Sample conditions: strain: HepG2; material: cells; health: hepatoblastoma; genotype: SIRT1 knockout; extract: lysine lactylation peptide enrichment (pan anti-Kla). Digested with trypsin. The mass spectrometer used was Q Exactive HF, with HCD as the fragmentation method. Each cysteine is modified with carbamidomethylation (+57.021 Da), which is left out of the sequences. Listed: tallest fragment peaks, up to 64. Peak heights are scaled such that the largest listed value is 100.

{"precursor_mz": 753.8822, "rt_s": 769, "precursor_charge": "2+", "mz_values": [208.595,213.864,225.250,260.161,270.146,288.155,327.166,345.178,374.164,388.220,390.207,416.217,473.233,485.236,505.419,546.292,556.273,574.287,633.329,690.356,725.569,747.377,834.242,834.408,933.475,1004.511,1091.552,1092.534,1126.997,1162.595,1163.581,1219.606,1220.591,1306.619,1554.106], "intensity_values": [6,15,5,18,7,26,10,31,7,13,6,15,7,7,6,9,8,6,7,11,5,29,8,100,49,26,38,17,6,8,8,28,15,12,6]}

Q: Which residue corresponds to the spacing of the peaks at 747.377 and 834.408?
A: Gap of 87.031 observed, consistent with residue mass 87.032 for serine (S).

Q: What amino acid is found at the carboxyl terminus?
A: Arginine, symbol R.

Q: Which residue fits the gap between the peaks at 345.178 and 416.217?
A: They sit 71.039 apart, and that matches alanine (A) (residue mass 71.037).

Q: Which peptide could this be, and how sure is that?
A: K[+72.0211]SGASAVSGGSGVSQR
Conf.: highly likely

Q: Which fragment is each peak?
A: {"a2": 260.161, "b2-H2O": 270.146, "b2": 288.155, "b3-H2O": 327.166, "b3": 345.178, "a4": 388.220, "y3": 390.207, "b4": 416.217, "b5-H2O": 485.236, "y5": 546.292, "b6-H2O": 556.273, "b6": 574.287, "y6": 633.329, "y7": 690.356, "y8": 747.377, "y9": 834.408, "y10": 933.475, "y11": 1004.511, "y12": 1091.552, "y13": 1162.595, "y14": 1219.606, "y15": 1306.619}

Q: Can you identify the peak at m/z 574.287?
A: m/z 574.287 = b6; the first 6 residues (KSGASA), charge 1+.